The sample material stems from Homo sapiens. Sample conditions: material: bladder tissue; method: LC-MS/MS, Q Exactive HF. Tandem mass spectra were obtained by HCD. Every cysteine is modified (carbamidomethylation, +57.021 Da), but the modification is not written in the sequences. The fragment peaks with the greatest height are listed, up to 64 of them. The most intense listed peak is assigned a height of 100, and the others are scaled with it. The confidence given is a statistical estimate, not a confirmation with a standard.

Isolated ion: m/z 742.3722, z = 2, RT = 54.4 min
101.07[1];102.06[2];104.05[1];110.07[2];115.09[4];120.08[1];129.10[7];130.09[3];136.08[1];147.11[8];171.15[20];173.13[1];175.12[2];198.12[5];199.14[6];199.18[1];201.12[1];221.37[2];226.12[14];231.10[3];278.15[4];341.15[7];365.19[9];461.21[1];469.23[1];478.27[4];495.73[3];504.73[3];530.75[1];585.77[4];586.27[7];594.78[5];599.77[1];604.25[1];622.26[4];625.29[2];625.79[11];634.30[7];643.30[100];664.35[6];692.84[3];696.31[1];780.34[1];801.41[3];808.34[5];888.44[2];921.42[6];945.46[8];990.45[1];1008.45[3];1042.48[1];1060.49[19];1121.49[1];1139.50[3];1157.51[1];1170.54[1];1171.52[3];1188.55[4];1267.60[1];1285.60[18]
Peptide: VVPQDGSHWLSMK (firm)
Modifications: none | Bond coverage: 12 of 12 | Precursor neutral mass: 1482.730 Da | Order not fixed by the main ion series: none
What each peak is: immonium Q at 101.07, immonium M at 104.05, immonium H at 110.07, y1-H2O at 129.10, y1-NH3 at 130.09, y1 at 147.11, a2 at 171.15, int LS-CO at 173.13, int PQ-CO at 198.12, b2 at 199.14, int LS at 201.12, int PQ at 226.12, y2 at 278.15, int PQD at 341.15, y3 at 365.19, y4 at 478.27, y9++ at 530.75, y10-H2O++ at 585.77, y10-NH3++ at 586.27, y10++ at 594.78, int PQDGSH at 622.26, y11-H2O++ at 634.30, y11++ at 643.30, y5 at 664.35, y12++ at 692.84, y6 at 801.41, y7 at 888.44, y8 at 945.46, y9-H2O at 1042.48, y9 at 1060.49, y10-H2O at 1170.54, y10-NH3 at 1171.52, y10 at 1188.55, y11-H2O at 1267.60, y11 at 1285.60